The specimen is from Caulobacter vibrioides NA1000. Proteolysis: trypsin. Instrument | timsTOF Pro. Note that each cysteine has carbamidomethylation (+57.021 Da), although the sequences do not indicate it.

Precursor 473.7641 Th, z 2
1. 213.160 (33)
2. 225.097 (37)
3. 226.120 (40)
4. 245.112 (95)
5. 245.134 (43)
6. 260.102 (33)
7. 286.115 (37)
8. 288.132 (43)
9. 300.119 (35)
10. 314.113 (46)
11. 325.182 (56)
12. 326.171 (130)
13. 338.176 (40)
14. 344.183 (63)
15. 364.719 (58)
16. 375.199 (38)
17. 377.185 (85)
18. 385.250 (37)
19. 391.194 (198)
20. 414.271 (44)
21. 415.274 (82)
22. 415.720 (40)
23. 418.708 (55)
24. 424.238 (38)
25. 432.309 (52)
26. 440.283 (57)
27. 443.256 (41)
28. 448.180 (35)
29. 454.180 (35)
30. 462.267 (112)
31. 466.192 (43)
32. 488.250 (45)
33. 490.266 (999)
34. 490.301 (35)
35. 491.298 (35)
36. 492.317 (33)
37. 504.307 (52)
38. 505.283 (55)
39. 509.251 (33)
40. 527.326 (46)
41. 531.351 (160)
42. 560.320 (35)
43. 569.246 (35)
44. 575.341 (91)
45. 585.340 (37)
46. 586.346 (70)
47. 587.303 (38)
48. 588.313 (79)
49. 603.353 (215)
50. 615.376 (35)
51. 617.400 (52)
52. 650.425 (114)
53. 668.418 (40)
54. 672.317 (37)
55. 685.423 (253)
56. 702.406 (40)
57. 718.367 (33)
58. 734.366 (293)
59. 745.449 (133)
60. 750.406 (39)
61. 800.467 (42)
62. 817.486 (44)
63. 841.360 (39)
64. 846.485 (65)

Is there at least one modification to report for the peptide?
No, there is none to report.

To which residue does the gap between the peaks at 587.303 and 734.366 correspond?
Delta = 147.063; match: phenylalanine (F) (residue mass 147.068).

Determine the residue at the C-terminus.
Glutamate, symbol E.

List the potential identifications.
VIFDKVPE
Reliability: very likely

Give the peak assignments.
245.112 -> y2, 344.183 -> y3, 587.303 -> y5, 734.366 -> y6, 424.238 -> y7 2+, 213.160 -> b2, 603.353 -> b5, 702.406 -> b6, 326.171 -> y3-H2O, 415.720 -> y7-NH3 2+, 585.340 -> b5-H2O

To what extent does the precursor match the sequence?
-3.7 ppm, based on a calculated m/z of 473.7658.

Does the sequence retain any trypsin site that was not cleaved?
The sequence shows 1: after K5.